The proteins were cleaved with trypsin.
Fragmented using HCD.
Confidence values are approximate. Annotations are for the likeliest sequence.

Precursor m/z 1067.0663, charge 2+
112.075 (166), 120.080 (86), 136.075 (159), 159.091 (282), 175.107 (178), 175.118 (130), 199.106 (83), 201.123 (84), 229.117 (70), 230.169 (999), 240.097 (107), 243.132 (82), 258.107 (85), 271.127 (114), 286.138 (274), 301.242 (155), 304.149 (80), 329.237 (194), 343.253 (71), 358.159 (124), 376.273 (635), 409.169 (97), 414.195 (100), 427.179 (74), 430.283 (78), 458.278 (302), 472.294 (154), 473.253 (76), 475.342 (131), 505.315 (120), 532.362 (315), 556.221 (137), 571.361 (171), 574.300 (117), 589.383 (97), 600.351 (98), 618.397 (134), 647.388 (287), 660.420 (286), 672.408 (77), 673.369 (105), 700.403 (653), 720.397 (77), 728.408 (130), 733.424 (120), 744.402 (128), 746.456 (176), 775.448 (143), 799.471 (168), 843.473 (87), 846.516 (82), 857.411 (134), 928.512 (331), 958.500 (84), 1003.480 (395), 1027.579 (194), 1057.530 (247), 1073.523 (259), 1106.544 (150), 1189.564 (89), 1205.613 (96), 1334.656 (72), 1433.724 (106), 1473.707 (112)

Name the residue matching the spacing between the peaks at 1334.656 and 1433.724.
They sit 99.068 apart, and that matches valine (V) (residue mass 99.068).

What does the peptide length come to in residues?
Residues: 15.

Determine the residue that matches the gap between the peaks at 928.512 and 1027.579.
The spacing of 99.067 matches valine (V), whose residue mass is 99.068.

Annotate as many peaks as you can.
y1 +K[TMT6plex]	376.273
y2 +V	475.342
y3 +N	589.383
y4 +A	660.420
y5 +D	775.448
y8 +SED	1106.544
y9 +V	1205.613
y10 +E	1334.656
y11 +V	1433.724
b1 +[TMT6plex]-V	329.237
b2 +E	458.278
b3 +L	571.361
b4 +E	700.403
b5 +V	799.471
b6 +E	928.512
b7 +V	1027.579
b11	1473.707
a1	301.242
a2	430.283
a4	672.408
int. EVE	358.159
cleaved tag	230.169

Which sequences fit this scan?
[TMT6plex]-VELEVEVSEDDANVK[TMT6plex]
Estimated confidence: firm, 99%

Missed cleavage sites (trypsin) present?
Zero.

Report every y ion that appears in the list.
y1, y2, y3, y4, y5, y8, y9, y10 and y11.

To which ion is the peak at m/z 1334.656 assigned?
The peak at m/z 1334.656 is y10: the last 10 residues (EVSEDDANVK), charge 1+.